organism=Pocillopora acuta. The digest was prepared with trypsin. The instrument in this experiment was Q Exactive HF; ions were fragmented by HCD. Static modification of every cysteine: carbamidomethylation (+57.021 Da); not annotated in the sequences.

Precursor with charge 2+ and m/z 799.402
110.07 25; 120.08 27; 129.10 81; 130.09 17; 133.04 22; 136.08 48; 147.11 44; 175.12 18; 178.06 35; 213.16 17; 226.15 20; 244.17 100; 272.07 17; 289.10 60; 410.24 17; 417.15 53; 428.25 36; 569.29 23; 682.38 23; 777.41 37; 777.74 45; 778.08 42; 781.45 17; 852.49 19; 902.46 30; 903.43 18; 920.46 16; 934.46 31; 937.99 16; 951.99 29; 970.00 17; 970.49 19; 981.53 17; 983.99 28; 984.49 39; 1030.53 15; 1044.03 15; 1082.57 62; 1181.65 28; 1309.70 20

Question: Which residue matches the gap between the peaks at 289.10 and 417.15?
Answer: A difference of 128.05 is observed; it matches glutamine (Q), residue mass 128.06.

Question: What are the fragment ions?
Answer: y1 +K (147.11), y5 (569.29), y6 +L (682.38), y7 +V (781.45), y8 +A (852.49), y9 +E (981.53), y10 +T (1082.57), y11 +V (1181.65), y12 +Q (1309.70), b2 +CQ (289.10), b3 +Q (417.15), y1-H2O (129.10), y1-NH3 (130.09), b2-NH3 (272.07), a1 (133.04), immonium Y (136.08)

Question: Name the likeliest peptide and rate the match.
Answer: CQQVTEAVLSATYK, 99%

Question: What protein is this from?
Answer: Fructose-bisphosphate aldolase (pdam_00014194, A0A3M6V532, Pocillopora damicornis), residues 199 to 212.

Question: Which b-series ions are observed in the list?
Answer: b2 and b3.

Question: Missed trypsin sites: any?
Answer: Zero.